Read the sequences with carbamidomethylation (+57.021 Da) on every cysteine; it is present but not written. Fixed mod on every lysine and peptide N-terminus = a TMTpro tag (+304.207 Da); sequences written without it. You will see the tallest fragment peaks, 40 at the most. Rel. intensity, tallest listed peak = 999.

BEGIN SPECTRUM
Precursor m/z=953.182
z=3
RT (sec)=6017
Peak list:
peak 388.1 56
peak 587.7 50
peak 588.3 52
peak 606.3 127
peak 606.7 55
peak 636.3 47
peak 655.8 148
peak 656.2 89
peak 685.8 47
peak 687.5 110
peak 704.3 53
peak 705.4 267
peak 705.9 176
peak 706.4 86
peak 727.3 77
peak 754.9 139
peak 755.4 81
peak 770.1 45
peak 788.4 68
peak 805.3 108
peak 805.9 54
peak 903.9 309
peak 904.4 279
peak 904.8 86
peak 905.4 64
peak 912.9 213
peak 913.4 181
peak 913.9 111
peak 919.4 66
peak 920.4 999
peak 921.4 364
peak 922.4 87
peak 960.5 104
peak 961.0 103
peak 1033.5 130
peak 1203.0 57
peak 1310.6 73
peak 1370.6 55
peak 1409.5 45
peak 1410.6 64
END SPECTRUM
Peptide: INTACFEAVVVTNTIPQEDK
How sure: good, 90%
Theoretical neutral mass: 2856.5188 Da; Matched intensity: 58%; Backbone bonds with an ion: 7 of 19; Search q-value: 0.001; Protein match: ribose-phosphate diphosphokinase (PRPS1L1, A0A5F8A181); Residues: 261-280; Taxon: Macaca mulatta; Measured neutral mass: 2856.524 Da
Peak labels:
- 606.3: b8++
- 655.8: b9++
- 704.3: b4+
- 705.4: b10++
- 754.9: b11++
- 805.3: b12++ or y4-H2O+
- 903.9: b14-H2O++
- 912.9: b14++
- 920.4: y5+
- 921.4: y5+ isotope
- 960.5: b15-H2O++
- 1033.5: y6+
- 1310.6: b9+
- 1409.5: b10+

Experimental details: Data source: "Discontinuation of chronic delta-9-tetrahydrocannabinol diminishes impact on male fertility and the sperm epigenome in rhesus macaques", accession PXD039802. Organism(s): Macaca mulatta. Sample conditions: run type: fraction series; material: seminal fluid; mixed conditions: pre-THC, moderate THC, heavy THC and post-discontinuation samples plus pooled reference. Enzyme: trypsin. Mass spectrometer: Orbitrap Fusion. Expect fragment mass errors of up to 0.5 m/z.